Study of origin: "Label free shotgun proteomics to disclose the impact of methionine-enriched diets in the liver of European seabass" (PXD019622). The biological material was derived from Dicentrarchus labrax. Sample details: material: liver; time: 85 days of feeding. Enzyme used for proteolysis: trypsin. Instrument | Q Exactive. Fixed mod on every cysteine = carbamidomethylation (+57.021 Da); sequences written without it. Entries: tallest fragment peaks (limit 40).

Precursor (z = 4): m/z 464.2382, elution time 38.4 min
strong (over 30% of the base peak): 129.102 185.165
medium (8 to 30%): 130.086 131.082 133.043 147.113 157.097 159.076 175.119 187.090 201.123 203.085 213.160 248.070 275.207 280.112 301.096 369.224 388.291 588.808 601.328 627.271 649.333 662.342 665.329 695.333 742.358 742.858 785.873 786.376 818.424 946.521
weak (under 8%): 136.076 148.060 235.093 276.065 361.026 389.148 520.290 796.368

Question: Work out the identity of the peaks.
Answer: 147.113 (y1), 275.207 (y2), 388.291 (y3), 818.424 (y7), 946.521 (y8), 588.808 (y10^2), 662.342 (y11^2), 742.358 (y12^2), 785.873 (y13^2), 213.160 (b2), 129.102 (y1-H2O), 130.086 (y1-NH3), 185.165 (a2), 133.043 (C(cam) immonium), 742.858 (y12^2 isotope), 786.376 (y13^2 isotope)

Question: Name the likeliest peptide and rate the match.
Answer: VIASCFTEKGEEDLKK, secure

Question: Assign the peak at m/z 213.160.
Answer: What appears at m/z 213.160 is b2, namely the first 2 residues (VI), charge 1+.

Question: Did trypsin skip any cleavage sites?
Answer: It contains 2, located after K9 and K15.

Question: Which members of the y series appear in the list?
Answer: y1, y2, y3, y7, y8, y10, y11, y12 and y13.

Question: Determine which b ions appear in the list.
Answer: b2.